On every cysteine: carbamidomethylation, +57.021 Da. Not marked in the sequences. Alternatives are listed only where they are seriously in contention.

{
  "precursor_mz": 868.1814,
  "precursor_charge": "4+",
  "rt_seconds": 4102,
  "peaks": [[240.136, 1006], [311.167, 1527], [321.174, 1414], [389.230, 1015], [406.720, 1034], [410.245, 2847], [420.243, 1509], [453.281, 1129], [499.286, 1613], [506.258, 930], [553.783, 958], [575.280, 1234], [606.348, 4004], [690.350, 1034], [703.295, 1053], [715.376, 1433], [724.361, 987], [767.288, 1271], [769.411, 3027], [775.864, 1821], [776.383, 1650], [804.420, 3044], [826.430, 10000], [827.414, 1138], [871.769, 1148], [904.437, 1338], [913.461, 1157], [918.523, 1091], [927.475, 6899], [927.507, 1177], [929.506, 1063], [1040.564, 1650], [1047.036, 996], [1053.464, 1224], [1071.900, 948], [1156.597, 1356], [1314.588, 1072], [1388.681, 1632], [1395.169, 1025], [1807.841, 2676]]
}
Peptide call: AGVTVASFALNGGQNYIYENGSTDLTGYSVVSSK
Confidence: 90%
Mods: none | Chemical formula: C152H233N39O54 | Calculated mass: 3468.6685 Da | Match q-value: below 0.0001 | Protein match: GEVED domain-containing protein (D1632_15945, A0A3M7LAN5) | Protein's organism: Chryseobacterium nematophagum | Measured neutral mass: 3468.696 Da
Assignments:
311.167 → b4-H2O+
321.174 → y3+
410.245 → b5-H2O+
420.243 → y4+
499.286 → b6+
606.348 → y6+
715.376 → b8-H2O+
769.411 → y7+
804.420 → b9+
826.430 → y8+
927.475 → y9+
1040.564 → y10+

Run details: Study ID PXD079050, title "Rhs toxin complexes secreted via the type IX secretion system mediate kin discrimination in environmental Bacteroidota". Sample source (organism): Chryseobacterium nematophagum. Recorded for this sample: material: culture supernatant (secreted proteins); genotype: wild type; time: overnight culture; extract: TCA precipitation. Digestion protease: trypsin. The measurements were made on timsTOF HT.